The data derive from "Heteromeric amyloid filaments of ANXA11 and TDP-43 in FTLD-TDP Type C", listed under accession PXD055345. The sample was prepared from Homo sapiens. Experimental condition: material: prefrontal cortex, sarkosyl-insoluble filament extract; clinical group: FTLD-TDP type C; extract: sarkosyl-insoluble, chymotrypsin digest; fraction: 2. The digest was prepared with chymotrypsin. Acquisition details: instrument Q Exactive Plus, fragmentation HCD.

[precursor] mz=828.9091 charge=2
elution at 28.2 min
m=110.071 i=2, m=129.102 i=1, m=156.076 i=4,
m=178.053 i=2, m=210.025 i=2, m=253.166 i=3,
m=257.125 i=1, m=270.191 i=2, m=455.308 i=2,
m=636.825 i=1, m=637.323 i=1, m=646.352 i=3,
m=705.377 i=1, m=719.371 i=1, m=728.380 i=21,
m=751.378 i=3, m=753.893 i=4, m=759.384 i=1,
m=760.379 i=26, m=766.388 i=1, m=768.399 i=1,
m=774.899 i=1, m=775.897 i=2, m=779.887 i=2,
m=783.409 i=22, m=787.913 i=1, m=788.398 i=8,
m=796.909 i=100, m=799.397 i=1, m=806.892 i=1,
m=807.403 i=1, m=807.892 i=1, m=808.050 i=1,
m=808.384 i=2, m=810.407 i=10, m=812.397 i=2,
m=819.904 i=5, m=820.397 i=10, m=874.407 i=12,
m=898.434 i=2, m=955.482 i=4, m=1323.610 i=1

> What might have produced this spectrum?
IRVNM[Oxidation]EDLREQTH, near certain

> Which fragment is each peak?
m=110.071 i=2 imm H, m=129.102 i=1 unknown, m=156.076 i=4 y_1,
m=178.053 i=2 unknown, m=210.025 i=2 unknown, m=253.166 i=3 b_2-NH3,
m=257.125 i=1 y_2, m=270.191 i=2 b_2, m=455.308 i=2 unknown,
m=636.825 i=1 b_10^2+, m=637.323 i=1 b_10^2+ isotope, m=646.352 i=3 unknown,
m=705.377 i=1 unknown, m=719.371 i=1 unknown, m=728.380 i=21 unknown,
m=751.378 i=3 b_12^2+, m=753.893 i=4 unknown, m=759.384 i=1 b_6,
m=760.379 i=26 unknown, m=766.388 i=1 y_6-NH3, m=768.399 i=1 unknown,
m=774.899 i=1 unknown, m=775.897 i=2 unknown, m=779.887 i=2 unknown,
m=783.409 i=22 y_6, m=787.913 i=1 unknown, m=788.398 i=8 unknown,
m=796.909 i=100 precursor-CH4SO^2+, m=799.397 i=1 unknown, m=806.892 i=1 unknown,
m=807.403 i=1 unknown, m=807.892 i=1 unknown, m=808.050 i=1 unknown,
m=808.384 i=2 unknown, m=810.407 i=10 b_7-CH4SO, m=812.397 i=2 unknown,
m=819.904 i=5 precursor-H2O^2+, m=820.397 i=10 precursor-NH3^2+, m=874.407 i=12 b_7,
m=898.434 i=2 y_7, m=955.482 i=4 unknown, m=1323.610 i=1 unknown

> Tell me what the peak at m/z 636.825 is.
For m/z 636.825, the assignment is b_10^2+: the first 10 residues (IRVNMEDLRE), charge 2+.

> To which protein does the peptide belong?
Septin-6 (SEPTIN6, Q14141), residues 279 to 291; it is shared, with other genes numbering 2.

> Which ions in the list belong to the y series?
y1, y2, y6 and y7.

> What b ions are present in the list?
b2, b6, b7, b10 and b12.